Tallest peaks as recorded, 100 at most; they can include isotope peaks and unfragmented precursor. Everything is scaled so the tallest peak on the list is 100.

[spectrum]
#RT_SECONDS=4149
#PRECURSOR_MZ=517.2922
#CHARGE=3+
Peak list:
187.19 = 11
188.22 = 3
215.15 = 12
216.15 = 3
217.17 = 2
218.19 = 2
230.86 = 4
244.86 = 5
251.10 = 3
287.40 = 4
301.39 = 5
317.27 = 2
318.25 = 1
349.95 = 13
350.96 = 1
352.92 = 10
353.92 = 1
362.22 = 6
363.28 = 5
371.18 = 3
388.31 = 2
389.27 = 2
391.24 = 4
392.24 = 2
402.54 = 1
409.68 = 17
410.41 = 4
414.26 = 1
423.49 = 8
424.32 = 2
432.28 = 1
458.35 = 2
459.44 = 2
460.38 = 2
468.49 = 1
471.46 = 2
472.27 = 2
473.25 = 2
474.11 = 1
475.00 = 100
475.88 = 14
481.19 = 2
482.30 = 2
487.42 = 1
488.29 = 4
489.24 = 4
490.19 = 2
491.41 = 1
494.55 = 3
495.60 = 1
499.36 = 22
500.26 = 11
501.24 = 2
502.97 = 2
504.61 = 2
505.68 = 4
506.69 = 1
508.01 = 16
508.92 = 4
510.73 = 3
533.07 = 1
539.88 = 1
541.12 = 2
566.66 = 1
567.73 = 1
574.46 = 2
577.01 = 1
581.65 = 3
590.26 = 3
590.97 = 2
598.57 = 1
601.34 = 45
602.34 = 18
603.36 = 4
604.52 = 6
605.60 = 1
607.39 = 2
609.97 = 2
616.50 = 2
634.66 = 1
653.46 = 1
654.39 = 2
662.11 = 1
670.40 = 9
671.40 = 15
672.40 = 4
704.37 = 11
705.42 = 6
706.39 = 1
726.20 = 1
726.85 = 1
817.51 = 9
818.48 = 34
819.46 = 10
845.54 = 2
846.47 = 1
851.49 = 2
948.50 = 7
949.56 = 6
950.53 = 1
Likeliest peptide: RFSPIPFPPLSYK as its M+1 isotope
Confidence: 80%
Other candidates: FPPKMNHPDLLIK (15%)
Ion assignments for the leading candidate:
349.95: b6²⁺
352.92: y6²⁺
391.24: b3
423.49: b7²⁺
475.00: y8²⁺
488.29: b4
590.26: y5-NH3
601.34: b5
602.34: b5 13C
704.37: y6
705.42: y6 13C
845.54: b7
846.47: b7 13C
948.50: y8

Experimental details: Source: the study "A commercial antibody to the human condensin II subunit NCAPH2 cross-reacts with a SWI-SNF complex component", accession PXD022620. The sample material stems from Homo sapiens. Conditions of this sample: extract: on-bead tryptic digest of immunoprecipitate; method: Orbitrap Fusion Lumos, 50 cm C18 column. The sample was digested using trypsin. Fragmented by CID. MS2 resolution: low (0.5 m/z tolerance).